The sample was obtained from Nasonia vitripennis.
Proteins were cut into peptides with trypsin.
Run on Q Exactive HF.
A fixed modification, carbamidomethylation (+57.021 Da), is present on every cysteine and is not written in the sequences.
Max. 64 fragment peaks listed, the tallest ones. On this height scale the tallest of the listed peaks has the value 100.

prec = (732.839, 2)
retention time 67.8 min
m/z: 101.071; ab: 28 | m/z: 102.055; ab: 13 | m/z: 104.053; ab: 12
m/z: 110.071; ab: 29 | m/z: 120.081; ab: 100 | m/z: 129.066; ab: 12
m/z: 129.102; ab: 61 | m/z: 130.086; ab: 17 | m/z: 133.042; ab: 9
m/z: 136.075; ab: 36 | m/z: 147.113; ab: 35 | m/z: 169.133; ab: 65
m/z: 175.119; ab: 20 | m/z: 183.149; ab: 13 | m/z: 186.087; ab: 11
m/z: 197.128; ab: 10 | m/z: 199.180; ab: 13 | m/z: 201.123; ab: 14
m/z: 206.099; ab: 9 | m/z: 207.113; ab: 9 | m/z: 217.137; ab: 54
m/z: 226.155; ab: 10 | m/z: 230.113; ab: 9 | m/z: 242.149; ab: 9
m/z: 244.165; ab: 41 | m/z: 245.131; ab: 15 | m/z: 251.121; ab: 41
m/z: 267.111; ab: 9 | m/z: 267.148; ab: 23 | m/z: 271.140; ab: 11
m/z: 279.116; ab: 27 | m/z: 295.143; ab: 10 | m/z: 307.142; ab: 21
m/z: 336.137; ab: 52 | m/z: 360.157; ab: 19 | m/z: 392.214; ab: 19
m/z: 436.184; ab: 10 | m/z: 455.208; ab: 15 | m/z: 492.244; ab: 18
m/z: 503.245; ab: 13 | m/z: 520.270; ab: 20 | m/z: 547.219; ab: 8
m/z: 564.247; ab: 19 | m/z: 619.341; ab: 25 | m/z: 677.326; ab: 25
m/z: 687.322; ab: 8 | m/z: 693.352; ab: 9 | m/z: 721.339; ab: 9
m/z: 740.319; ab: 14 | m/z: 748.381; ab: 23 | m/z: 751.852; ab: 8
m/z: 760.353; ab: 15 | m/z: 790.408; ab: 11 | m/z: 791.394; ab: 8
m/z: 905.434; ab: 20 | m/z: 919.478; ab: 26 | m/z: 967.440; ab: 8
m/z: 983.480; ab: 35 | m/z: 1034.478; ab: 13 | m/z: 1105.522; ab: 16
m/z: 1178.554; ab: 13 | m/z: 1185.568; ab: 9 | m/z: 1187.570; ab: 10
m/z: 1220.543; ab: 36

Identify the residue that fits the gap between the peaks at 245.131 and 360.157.
The difference is 115.026, which corresponds to aspartate (D), residue mass 115.027.

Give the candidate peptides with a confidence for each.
{"LMDAEDILQECK": "firm"}

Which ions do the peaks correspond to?
- 147.113: y1
- 307.142: y2
- 436.184: y3
- 564.247: y4
- 677.326: y5
- 790.408: y6
- 905.434: y7
- 1034.478: y8
- 1105.522: y9
- 1220.543: y10
- 245.131: b2
- 360.157: b3
- 129.102: y1-H2O
- 130.086: y1-NH3
- 547.219: y4-NH3
- 217.137: a2
- 101.071: Imm-Q
- 102.055: Imm-E
- 104.053: Imm-M
- 133.042: Imm-C(cam)